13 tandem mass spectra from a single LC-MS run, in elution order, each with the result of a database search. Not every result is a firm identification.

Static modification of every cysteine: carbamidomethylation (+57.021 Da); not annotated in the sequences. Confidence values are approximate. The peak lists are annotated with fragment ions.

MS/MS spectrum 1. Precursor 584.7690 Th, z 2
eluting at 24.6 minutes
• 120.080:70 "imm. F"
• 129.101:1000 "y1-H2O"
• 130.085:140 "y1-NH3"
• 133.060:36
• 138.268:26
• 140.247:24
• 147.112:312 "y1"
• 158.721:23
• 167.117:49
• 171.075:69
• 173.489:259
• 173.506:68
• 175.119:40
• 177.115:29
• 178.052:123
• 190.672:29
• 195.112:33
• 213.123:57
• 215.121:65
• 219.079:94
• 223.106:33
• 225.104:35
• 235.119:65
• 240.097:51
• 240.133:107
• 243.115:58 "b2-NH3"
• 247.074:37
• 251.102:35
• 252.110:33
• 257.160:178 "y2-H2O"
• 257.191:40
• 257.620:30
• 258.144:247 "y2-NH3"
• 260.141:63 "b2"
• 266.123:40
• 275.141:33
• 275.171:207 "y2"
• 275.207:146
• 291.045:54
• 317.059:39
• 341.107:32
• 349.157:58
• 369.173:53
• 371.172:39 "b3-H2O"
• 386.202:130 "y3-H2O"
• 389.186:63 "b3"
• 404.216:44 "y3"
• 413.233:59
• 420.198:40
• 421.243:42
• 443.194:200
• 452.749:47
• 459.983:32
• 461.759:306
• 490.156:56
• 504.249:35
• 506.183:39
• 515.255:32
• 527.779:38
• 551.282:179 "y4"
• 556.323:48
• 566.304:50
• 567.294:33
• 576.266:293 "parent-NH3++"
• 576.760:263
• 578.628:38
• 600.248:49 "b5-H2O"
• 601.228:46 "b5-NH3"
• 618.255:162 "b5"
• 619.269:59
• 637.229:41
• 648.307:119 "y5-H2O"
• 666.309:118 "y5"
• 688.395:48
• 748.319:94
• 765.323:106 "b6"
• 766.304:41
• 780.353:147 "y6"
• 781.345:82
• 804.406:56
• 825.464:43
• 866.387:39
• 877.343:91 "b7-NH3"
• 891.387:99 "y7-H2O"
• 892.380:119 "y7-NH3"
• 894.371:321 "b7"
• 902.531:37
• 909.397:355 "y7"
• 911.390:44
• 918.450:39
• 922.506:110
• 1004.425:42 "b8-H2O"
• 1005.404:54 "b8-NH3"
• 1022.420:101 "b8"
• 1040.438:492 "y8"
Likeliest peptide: KMENDFEQK, probability 99%

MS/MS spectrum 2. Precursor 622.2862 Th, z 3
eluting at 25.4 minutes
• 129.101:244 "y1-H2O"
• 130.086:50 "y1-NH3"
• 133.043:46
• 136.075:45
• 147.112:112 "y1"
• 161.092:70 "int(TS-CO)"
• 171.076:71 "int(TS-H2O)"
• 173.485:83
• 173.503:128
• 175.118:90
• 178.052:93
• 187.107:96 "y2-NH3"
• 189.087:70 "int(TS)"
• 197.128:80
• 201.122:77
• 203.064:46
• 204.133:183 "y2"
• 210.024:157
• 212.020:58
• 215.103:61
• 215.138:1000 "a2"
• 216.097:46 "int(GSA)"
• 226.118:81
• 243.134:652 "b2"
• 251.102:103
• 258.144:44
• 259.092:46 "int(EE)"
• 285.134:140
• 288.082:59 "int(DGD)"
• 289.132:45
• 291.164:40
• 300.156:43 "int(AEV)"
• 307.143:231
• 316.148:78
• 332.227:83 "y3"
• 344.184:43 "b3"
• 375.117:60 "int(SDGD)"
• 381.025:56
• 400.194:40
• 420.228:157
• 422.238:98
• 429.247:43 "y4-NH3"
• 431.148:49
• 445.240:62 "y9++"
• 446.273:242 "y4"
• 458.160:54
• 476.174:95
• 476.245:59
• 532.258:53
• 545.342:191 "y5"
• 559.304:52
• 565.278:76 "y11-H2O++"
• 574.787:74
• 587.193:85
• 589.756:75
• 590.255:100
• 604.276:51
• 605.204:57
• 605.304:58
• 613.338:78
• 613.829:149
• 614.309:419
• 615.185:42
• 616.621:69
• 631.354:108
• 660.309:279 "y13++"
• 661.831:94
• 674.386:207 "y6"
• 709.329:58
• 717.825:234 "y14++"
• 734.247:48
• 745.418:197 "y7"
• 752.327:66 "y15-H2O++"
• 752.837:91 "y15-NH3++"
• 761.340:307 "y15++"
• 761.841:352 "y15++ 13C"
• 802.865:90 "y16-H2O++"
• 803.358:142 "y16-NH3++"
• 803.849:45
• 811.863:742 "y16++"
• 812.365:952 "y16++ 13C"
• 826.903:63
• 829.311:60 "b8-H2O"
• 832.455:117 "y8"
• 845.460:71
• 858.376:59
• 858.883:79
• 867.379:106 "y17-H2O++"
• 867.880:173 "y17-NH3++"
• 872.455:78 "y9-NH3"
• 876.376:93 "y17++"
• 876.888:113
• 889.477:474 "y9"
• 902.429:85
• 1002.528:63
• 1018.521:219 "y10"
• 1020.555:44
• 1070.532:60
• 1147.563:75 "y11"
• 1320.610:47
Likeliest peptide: LETSDGDEEGSAEVNKGK, probability 99%

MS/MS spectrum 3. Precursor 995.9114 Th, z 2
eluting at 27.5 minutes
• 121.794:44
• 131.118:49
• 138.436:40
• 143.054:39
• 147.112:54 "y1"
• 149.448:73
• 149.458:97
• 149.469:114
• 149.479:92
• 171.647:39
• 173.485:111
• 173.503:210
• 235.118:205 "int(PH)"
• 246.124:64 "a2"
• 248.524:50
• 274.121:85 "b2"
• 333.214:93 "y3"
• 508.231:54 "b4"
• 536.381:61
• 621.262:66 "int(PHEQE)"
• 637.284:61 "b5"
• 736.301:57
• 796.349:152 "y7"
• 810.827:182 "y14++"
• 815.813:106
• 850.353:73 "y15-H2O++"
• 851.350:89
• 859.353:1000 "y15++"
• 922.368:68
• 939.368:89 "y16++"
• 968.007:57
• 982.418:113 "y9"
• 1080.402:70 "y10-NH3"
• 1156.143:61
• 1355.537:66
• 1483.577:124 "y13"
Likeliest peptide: LCPHEQEDADCSSESVK, probability 99%

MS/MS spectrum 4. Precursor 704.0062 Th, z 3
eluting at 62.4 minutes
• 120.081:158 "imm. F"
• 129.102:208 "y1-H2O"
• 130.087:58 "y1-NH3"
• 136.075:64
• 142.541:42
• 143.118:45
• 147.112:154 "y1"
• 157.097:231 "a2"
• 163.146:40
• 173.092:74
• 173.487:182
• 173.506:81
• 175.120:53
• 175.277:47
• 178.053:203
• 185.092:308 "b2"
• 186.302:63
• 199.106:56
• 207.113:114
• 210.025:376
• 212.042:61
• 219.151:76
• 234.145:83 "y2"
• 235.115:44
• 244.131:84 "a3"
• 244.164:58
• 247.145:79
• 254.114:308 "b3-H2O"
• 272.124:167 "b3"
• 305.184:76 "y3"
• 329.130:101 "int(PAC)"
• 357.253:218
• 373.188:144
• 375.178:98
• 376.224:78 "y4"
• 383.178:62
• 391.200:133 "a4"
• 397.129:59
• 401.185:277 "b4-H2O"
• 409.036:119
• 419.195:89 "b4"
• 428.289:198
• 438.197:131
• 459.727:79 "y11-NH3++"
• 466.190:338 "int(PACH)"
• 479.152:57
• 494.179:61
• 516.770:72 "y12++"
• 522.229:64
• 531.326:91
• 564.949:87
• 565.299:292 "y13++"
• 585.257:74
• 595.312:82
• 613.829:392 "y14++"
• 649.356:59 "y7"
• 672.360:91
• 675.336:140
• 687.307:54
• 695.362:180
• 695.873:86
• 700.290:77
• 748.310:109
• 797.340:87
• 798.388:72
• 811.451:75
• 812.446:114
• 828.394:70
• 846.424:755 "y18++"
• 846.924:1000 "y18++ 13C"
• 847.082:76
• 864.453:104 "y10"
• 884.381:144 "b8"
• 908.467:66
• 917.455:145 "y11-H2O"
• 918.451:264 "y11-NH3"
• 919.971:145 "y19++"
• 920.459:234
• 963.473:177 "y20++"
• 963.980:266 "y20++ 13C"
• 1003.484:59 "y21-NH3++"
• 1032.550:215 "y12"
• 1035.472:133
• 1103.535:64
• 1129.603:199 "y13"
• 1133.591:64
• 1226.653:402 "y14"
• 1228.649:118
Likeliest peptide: SPSFPACHPPPAGASSSVAASK, probability 99%

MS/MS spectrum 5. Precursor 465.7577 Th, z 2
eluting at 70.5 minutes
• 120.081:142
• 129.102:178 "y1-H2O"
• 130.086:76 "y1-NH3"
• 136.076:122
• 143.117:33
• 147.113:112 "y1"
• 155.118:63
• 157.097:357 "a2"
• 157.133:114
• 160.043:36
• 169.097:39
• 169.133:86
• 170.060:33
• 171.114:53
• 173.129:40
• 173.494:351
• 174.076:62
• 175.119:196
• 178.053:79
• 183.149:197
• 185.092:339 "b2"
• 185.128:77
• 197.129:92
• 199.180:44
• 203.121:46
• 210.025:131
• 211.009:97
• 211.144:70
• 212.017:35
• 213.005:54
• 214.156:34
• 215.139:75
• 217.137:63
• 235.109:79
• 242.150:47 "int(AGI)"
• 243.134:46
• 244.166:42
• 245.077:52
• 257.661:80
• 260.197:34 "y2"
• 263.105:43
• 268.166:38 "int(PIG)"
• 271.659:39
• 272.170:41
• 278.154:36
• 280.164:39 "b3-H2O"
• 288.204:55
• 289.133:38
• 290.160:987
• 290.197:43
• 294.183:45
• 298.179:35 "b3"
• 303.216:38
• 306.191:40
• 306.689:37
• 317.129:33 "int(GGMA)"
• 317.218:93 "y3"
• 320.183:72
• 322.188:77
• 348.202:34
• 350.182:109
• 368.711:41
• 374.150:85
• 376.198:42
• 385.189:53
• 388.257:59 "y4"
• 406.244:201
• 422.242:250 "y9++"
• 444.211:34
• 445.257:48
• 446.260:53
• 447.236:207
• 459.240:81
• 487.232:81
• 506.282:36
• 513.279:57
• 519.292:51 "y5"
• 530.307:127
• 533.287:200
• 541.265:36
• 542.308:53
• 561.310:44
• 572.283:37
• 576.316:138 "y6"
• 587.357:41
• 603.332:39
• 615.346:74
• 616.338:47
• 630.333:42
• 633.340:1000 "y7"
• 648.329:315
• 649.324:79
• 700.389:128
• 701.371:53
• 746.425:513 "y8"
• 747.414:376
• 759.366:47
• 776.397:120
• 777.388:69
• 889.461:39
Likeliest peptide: SPIGGMAGIK, probability 99%

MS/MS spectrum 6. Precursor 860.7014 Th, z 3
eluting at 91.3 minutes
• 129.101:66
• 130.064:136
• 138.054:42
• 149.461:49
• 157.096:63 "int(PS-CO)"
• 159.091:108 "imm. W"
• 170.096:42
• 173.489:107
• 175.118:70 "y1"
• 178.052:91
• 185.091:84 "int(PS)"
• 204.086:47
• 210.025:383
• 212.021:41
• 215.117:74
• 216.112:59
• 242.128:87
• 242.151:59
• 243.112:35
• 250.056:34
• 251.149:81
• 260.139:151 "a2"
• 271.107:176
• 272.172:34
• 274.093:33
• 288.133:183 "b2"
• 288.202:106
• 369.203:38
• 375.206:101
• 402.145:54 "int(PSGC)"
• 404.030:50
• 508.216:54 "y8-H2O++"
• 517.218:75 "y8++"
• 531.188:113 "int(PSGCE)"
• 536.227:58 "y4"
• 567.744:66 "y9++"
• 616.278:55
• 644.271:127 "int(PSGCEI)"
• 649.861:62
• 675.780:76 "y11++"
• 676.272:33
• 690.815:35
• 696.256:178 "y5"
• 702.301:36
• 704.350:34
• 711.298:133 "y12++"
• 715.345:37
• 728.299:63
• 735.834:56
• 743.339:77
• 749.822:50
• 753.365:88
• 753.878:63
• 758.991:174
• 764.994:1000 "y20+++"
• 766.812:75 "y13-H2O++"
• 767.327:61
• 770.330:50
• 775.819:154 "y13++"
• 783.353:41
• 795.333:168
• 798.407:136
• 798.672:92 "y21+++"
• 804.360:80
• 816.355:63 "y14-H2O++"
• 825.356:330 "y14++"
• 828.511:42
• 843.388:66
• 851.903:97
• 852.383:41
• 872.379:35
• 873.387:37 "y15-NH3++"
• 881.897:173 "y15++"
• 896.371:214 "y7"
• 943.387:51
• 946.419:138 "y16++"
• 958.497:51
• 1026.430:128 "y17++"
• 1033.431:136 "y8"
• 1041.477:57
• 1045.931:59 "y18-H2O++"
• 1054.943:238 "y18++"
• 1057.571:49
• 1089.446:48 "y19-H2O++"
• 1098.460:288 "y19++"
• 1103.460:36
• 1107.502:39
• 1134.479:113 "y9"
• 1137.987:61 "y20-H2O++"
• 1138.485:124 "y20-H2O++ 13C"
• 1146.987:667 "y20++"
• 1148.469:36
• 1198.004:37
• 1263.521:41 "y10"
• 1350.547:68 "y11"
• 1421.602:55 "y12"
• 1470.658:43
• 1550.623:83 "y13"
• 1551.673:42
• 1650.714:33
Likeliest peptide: WTPSGCEIVEASETHTVCSCNR, probability 99%

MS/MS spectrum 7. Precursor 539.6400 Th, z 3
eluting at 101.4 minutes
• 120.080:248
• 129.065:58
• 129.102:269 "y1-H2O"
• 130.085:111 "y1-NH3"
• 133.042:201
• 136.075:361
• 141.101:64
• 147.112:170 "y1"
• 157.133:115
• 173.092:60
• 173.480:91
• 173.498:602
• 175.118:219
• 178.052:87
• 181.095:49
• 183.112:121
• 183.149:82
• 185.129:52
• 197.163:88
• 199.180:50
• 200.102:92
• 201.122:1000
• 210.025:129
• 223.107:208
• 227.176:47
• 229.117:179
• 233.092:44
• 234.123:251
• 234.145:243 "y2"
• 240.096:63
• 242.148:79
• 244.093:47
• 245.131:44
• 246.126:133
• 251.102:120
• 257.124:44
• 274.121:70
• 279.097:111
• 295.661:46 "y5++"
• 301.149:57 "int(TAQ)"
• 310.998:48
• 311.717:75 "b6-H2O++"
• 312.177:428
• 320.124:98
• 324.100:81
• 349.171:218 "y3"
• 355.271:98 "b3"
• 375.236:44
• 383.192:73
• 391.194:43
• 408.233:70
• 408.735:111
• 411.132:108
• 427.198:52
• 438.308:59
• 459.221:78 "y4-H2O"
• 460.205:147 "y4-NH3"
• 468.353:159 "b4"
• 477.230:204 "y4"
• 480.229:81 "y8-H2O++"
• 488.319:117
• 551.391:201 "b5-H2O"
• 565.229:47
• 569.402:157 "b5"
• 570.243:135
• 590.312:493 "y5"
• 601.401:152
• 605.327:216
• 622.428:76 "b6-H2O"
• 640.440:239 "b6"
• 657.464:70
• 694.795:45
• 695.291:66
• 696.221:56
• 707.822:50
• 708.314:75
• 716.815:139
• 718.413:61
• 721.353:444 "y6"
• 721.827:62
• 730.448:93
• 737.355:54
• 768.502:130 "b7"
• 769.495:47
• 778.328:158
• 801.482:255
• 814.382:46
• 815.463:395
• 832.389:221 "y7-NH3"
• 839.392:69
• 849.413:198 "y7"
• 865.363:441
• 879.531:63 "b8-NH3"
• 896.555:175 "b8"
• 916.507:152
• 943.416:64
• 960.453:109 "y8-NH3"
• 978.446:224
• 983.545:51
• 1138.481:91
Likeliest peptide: KLLLTAQQMLQDSK, probability 99%
Probable second peptide in the scan: DLSYCLSGMYDHR/3 at m/z 539.57, with 175.118 -> y1, 229.117 -> b2, 312.177 -> y2, 778.328 -> y6, 865.363 -> y7, 978.446 -> y8, 1138.481 -> y9

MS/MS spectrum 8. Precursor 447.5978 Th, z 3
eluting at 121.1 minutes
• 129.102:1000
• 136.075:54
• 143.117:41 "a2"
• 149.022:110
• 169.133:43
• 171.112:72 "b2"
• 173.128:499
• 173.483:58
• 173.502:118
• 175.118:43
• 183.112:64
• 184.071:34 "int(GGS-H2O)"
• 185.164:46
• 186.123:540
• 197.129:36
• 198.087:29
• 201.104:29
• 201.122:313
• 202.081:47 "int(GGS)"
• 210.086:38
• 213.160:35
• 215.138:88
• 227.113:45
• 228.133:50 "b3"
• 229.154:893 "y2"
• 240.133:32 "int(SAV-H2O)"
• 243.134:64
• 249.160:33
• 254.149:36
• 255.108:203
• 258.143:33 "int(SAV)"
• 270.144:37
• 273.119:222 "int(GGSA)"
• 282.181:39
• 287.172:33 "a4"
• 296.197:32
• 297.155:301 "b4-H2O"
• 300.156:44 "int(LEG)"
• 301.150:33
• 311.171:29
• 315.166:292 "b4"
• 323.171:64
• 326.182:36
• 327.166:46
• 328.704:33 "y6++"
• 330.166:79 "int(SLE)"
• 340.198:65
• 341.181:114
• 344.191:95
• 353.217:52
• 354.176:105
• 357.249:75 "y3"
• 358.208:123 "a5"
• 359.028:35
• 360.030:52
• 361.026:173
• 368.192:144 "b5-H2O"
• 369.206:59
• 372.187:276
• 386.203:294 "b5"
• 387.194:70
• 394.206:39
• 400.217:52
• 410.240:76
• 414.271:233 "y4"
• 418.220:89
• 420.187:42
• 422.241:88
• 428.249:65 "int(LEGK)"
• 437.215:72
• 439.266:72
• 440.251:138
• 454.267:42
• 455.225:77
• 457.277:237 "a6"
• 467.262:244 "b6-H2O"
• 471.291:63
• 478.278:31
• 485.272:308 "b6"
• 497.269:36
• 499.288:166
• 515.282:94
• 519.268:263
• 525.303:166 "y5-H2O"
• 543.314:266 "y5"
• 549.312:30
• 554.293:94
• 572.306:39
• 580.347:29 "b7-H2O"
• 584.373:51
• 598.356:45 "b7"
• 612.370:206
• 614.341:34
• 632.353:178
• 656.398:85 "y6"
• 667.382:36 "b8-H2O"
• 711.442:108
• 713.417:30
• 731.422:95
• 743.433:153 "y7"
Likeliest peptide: LGGSAVISLEGKPL, probability 99%

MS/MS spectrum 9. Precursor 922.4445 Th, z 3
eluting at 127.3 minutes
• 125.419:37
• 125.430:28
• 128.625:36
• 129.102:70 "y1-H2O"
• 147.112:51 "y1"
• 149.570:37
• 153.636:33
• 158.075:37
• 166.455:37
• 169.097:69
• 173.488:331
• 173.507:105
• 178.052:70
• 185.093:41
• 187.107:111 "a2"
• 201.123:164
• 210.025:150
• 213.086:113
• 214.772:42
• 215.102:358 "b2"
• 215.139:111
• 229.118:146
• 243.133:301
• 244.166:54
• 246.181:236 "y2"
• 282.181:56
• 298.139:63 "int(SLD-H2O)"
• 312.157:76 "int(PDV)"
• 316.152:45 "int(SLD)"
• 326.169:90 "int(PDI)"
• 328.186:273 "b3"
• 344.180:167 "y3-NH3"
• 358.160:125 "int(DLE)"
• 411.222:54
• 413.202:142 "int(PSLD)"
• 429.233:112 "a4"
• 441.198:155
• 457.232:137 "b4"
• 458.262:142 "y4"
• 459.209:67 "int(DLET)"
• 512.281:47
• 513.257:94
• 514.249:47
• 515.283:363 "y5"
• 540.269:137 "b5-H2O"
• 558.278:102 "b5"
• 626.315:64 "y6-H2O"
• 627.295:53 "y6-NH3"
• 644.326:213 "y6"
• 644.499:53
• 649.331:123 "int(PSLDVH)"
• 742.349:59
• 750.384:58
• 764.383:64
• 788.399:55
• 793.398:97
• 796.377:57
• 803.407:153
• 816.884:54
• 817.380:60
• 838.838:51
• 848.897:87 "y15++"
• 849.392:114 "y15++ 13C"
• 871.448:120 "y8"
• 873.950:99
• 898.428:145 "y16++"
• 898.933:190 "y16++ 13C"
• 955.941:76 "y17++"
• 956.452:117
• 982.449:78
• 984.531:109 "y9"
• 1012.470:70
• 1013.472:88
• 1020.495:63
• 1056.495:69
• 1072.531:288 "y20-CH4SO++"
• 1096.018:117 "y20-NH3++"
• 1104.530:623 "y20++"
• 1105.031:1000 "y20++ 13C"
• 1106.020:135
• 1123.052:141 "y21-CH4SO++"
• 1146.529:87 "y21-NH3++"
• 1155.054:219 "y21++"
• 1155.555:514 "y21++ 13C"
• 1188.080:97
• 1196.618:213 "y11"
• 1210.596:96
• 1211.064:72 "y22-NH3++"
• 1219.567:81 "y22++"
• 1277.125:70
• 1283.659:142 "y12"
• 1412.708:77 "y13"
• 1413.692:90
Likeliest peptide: VDLETPSLDVHM[Oxidation]ESPDINIEGPDVK, probability 99%

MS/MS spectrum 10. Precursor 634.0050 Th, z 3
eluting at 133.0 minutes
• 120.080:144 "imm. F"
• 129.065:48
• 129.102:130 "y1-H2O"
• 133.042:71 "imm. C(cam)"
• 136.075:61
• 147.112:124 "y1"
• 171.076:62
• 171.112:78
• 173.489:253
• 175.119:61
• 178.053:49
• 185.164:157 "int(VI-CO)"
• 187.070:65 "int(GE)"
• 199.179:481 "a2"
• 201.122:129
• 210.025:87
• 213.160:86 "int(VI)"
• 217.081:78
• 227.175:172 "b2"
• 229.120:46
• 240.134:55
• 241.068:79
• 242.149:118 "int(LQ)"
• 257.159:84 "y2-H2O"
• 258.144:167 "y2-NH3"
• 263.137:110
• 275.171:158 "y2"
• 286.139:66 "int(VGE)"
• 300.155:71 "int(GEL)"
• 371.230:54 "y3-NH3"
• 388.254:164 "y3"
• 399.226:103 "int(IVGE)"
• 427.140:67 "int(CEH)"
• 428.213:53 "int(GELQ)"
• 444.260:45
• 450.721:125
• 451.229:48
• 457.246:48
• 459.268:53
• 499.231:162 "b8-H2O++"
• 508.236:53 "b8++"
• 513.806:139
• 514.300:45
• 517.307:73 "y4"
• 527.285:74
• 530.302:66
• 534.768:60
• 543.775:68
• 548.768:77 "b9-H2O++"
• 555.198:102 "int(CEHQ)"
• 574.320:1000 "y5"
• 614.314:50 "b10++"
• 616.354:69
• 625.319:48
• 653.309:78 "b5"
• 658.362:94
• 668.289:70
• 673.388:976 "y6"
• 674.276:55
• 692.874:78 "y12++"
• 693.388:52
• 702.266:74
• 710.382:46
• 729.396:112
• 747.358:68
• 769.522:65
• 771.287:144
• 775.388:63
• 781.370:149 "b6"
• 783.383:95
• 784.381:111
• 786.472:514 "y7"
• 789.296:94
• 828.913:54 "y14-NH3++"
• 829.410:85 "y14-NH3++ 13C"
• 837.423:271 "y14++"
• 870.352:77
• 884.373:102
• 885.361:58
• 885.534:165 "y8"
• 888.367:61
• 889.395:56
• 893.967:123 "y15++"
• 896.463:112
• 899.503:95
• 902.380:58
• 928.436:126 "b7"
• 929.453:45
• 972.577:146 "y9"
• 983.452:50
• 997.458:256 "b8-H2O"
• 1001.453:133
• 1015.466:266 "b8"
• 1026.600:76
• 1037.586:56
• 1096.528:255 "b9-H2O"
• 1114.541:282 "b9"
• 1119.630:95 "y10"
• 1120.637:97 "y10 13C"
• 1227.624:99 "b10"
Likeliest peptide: LLCEHQFSVIVGELQK, probability 99%

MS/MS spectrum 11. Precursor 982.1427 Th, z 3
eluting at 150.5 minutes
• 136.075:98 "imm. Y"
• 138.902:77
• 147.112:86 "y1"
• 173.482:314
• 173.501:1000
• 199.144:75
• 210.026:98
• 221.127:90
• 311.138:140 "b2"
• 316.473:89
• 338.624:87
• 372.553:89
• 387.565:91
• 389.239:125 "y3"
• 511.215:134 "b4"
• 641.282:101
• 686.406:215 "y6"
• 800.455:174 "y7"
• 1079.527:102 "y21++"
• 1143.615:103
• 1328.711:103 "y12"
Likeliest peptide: YFEAYLPQGTASSSNPSACLNPTVLEK, probability 90%

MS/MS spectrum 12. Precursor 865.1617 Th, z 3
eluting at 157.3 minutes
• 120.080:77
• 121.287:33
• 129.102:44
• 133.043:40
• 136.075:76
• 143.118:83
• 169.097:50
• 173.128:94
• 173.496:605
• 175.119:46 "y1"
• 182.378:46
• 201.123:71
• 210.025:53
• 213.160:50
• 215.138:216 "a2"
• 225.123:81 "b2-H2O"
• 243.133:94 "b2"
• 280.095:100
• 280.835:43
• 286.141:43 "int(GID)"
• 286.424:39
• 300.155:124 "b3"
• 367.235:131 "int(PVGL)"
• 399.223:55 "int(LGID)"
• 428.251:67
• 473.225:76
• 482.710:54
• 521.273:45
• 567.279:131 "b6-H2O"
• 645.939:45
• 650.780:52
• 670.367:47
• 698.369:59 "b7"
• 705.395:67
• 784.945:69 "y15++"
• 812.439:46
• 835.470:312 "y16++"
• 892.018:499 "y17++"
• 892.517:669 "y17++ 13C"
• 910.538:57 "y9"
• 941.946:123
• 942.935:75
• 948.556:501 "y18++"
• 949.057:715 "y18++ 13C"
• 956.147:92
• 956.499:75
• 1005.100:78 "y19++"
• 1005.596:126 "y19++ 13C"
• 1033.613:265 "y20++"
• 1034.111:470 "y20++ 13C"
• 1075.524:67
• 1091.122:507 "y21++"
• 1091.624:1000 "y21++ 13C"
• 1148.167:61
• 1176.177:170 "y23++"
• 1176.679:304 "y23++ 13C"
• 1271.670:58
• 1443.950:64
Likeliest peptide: ELGIDGLIITNTTVSRPVGLQGALR, probability 90%

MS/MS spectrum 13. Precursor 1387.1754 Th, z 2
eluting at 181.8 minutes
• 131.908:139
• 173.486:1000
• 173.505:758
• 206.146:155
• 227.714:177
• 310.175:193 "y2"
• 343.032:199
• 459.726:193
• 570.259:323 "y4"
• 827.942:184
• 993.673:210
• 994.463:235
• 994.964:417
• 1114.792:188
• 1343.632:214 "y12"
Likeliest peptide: LIFGVDDESVQQVAQSMGTVVMEYK, probability 60%

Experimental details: The sample material stems from Mus musculus. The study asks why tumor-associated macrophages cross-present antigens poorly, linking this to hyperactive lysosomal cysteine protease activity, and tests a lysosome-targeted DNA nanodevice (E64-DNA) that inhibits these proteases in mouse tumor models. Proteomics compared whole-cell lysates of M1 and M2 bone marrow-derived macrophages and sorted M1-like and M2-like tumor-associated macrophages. Digestion enzyme: trypsin. Fragmentation by HCD; spectra measured on Orbitrap Fusion Lumos.